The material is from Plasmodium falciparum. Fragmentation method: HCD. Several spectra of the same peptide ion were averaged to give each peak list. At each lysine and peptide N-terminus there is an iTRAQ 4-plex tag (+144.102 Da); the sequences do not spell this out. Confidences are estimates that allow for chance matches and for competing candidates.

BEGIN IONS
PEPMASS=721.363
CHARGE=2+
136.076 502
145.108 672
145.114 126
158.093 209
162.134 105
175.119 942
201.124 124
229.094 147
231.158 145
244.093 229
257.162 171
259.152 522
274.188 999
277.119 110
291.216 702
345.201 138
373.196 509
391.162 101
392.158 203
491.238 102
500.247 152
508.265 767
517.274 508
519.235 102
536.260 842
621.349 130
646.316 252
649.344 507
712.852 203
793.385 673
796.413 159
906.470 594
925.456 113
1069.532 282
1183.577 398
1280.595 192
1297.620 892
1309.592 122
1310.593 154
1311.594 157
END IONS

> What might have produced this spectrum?
NNYLFENEVR
Match confidence: confident, 99%

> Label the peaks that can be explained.
y2 = 274.188 | y1 = 175.119 | b3 = 536.260 | a3 = 508.265 | y6 = 793.385 | cleaved tag = 145.108 | y7 = 906.470 | b1 = 259.152 | b2 = 373.196 | y4 = 517.274 | b4 = 649.344 | immonium Y = 136.076 | y9 = 1183.577 | y8 = 1069.532 | y5 = 646.316 | internal EN = 244.093 | y1-NH3 = 158.093 | p-NH3²⁺ = 712.852 | y2-NH3 = 257.162 | b5 = 796.413 | y4-NH3 = 500.247 | a1 = 231.158 | a2 = 345.201 | a4 = 621.349 | b6 = 925.456 | internal FE = 277.119 | b3-NH3 = 519.235 | internal FEN = 391.162

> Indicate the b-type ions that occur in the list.
b1, b2, b3, b4, b5 and b6.

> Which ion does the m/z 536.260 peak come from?
At m/z 536.260 the ion is b3, which denotes the first 3 residues (NNY), charge 1+.